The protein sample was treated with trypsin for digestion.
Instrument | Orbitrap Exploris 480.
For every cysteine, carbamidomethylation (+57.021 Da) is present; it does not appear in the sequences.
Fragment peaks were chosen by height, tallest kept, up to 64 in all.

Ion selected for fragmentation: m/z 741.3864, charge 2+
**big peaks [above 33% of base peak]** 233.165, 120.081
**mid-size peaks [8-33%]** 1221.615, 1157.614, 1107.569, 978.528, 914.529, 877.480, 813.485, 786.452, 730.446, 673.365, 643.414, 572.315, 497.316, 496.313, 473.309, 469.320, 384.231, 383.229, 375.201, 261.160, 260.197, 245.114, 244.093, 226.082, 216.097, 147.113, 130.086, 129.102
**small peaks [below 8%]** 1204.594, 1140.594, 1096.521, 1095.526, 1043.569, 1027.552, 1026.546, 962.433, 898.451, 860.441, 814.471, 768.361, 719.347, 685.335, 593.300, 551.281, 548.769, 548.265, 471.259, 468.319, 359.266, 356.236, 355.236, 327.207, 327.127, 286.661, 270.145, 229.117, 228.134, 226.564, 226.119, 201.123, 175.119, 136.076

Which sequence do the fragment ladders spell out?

The precursor ion at m/z 741.3864 carries charge 2+, so its neutral mass is 1480.758 Da.

In the y series, reading runs from the C-terminus and begins at water plus a proton (19.018):
y1 147.113: +128.095 = K
y2 260.197: +113.084 = L/I
y3 359.266: +99.069 = V
y4 473.309: +114.043 = N
y6 643.414: +170.105 = possibly A + V, or G + L/I
y7 730.446: +87.032 = S
y8 877.480: +147.034 = M(+15.99)
y9 978.528: +101.048 = T
y10 1107.569: +129.041 = E
y11 1221.615: +114.046 = N
Whole peptide (MH+) minus the last y ion: 260.15 = possibly F + L/I

With a proton (1.007) as the starting point, the b ladder from the N-terminus reads:
b2 261.160: +260.153 = possibly F + L/I
b3 375.201: +114.041 = N

Putting the steps together: <gap 260.153>NETM[+15.9949]S<gap 170.105>NVLK. This is not a full sequence. Read L as L or I.

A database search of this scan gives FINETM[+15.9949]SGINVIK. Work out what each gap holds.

FI accounts for the 260.153 gap (calc. 260.152).
GI accounts for the 170.105 gap (calc. 170.106).
Calculated mass 1480.760 Da; observed 1480.758 Da.

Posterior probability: 0.99
Fragment assignments: 120.081 [imm F] | 129.102 [y1-H2O] | 130.086 [y1-NH3] | 147.113 [y1] | 216.097 [int. NE-CO] | 226.082 [int. NE-H2O] | 228.134 [int. IN] | 233.165 [a2] | 244.093 [int. NE] | 260.197 [y2] | 261.160 [b2] | 359.266 [y3] | 375.201 [b3] | 473.309 [y4] | 643.414 [y6] | 730.446 [y7] | 813.485 [y8-CH4SO] | 877.480 [y8] | 914.529 [y9-CH4SO] | 978.528 [y9] | 1043.569 [y10-CH4SO] | 1107.569 [y10] | 1157.614 [y11-CH4SO] | 1204.594 [y11-NH3] | 1221.615 [y11]